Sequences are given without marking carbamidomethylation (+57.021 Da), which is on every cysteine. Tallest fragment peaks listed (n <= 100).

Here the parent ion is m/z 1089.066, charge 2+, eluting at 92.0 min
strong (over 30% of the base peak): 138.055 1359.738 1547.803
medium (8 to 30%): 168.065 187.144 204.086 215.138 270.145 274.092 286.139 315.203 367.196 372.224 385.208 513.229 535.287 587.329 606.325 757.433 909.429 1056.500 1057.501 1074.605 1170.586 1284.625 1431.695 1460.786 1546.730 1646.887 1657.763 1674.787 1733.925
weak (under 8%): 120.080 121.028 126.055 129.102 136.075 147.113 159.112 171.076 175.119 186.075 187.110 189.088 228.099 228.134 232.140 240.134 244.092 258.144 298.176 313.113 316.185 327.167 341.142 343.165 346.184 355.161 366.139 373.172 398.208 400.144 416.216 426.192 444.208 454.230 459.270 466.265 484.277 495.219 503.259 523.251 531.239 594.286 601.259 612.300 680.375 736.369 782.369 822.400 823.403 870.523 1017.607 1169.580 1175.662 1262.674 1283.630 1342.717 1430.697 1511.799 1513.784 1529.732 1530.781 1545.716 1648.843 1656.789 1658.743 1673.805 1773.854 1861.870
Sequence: DGISASVSTPSTGFLGLQLNGR (99%)
Modified residues: none; Calculated monoisotopic mass: 2176.1124 Da; Explained intensity: 40%; Bond coverage: 17 of 21; Protein: Vitellogenin domain-containing protein (apobb.1, A0A8C4GX89); Order not shown by the fragments: D1-I3, G13-F14, G16-L17
What each peak is: {"120.080": "imm F", "175.119": "y_1", "232.140": "y_2", "258.144": "a_3", "286.139": "b_3", "346.184": "y_3", "355.161": "b_4-18", "373.172": "b_4", "385.208": "int(VSTP)", "416.216": "a_5", "426.192": "b_5-18", "444.208": "b_5", "459.270": "y_4", "513.229": "b_6-18", "531.239": "b_6", "587.329": "y_5", "612.300": "b_7-18", "680.375": "y_13^2", "757.433": "y_7", "870.523": "y_8", "1074.605": "y_10", "1175.662": "y_11", "1262.674": "y_12", "1342.717": "y_13-17", "1359.738": "y_13", "1460.786": "y_14", "1530.781": "y_15-17", "1547.803": "y_15", "1646.887": "y_16", "1733.925": "y_17"}
Probable co-eluting peptide: TLTSVQDFNLFSSEAYGPAK [z=2] - y_1 147.113, b_2 215.138, y_3 315.203, b_3 316.185, y_4 372.224, y_5 535.287, y_6 606.325, y_8 822.400, y_9 909.429, y_10 1056.500, y_11 1169.580, y_12 1283.630, y_13 1430.697, y_14 1545.716

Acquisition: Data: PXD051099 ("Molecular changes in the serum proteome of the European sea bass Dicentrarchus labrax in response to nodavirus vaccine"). This one is from Dicentrarchus labrax. Sample details: material: blood serum. Digestion enzyme: trypsin. Acquisition instrument: Orbitrap Exploris 480.